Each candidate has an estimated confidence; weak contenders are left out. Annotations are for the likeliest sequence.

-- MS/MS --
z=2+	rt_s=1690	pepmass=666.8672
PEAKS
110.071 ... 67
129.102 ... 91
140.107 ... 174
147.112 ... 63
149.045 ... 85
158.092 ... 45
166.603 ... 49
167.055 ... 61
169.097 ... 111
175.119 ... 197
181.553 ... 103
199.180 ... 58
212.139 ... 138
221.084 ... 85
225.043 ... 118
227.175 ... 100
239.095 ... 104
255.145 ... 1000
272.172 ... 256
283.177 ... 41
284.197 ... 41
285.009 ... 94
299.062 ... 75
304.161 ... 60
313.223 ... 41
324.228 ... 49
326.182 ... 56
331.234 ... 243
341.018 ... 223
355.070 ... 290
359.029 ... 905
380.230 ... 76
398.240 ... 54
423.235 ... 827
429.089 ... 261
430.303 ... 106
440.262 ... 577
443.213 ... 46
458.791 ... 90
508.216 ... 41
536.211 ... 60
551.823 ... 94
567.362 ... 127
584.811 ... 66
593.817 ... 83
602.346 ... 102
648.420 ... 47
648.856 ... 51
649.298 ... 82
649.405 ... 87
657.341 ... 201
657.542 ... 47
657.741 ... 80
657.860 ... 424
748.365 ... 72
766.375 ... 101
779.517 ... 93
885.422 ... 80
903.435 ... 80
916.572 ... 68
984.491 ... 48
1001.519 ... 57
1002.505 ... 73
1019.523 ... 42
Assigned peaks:
- 147.112: y1+ +K
- 331.234: y2+ +K[Propionyl]
- 430.303: y3+ +V
- 567.362: y4+ +H
- 779.517: y6+ +LV
- 916.572: y7+ +H
- 458.791: y7++
- 551.823: y9++ +GE
- 602.346: y10++ +T
- 766.375: b7+
- 903.435: b8+ +H
- 1002.505: b9+ +V
- 593.817: b10++ +K[Propionyl]
- 129.102: y1-H2O+
- 313.223: y2-H2O+
- 649.405: y5-NH3+
- 536.211: b5-H2O+
- 649.298: b6-H2O+
- 748.365: b7-H2O+
- 885.422: b8-H2O+
- 443.213: b8-H2O++
- 984.491: b9-H2O+
- 584.811: b10-H2O++
- 657.860: prec-H2O++
- 110.071: immonium H
Peptide call: ETGEHLVHVK[Propionyl]K
How sure: 90%
Modified residues: propionylation on K10
Elemental formula: C59H97N17O18
Explained intensity: 27%
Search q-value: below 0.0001
Protein: Filamin-A (FLNA, P21333)
Position in protein: 2015-2025
Taxon: Homo sapiens

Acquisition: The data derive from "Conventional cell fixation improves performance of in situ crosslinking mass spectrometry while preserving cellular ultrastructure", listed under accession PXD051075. The study covers Escherichia coli and Homo sapiens. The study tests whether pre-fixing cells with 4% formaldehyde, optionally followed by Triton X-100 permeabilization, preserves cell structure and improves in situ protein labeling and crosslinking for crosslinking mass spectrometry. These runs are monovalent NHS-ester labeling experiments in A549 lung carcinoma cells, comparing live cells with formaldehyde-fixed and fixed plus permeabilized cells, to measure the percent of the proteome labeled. The enzyme used for digestion was trypsin. Run on Orbitrap Eclipse, fragmented with HCD.